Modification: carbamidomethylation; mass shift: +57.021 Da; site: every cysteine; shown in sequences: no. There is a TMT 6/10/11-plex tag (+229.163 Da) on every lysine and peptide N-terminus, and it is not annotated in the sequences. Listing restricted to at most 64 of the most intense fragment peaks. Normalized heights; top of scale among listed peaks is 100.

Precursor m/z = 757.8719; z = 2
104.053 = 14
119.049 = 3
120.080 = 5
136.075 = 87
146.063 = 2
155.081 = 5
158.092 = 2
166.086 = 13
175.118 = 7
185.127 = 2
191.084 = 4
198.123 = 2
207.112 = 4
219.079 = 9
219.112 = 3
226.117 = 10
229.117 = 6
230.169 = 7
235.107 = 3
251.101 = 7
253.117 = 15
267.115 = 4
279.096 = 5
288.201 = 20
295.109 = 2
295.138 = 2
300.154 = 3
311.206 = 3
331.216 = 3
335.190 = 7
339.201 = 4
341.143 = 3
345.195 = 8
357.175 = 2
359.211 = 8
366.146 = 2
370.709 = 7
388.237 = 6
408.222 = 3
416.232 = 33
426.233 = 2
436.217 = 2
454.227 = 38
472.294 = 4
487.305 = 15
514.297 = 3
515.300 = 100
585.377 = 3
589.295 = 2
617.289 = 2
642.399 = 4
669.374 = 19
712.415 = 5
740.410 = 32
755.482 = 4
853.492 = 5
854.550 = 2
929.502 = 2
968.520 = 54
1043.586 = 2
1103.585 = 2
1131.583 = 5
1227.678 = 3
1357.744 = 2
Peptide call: DAVPGALDYMSF
Chance of being right: 99%
Modified residues: only the fixed ones | Molecular formula: C66[13C]4H104N13[15N]O21S | Precursor mass error: -2.2 ppm | Explained intensity: 83% | Bond coverage: 10 of 11 | Stretches of unproven order: P4-G5
Peak assignments:
515.300 b3
136.075 imm. Y
968.520 b8
454.227 int PGALD
416.232 b2
740.410 b6
669.374 b5
487.305 a3
253.117 y2
104.053 imm. M
166.086 y1
226.117 int PGA
219.079 int MS
345.195 b1
251.101 int DY-CO
230.169 tag ion
388.237 a2
229.117 int LD
120.080 imm. F
155.081 int PG
712.415 a6
1131.583 b9
853.492 b7
279.096 int DY
191.084 int MS-CO
267.115 int YM-CO
339.201 int PGAL
235.107 y2-H2O
300.154 int ALD
366.146 y3-H2O
295.109 int YM
1103.585 a9
617.289 int PGALDY
357.175 int GALD
185.127 int AL

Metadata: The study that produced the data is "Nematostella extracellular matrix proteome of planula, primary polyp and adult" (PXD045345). Species of origin: Nematostella vectensis. The sample: material: decellularized mesoglea (extracellular matrix). Proteolysis was carried out with trypsin. These spectra were measured on Q Exactive.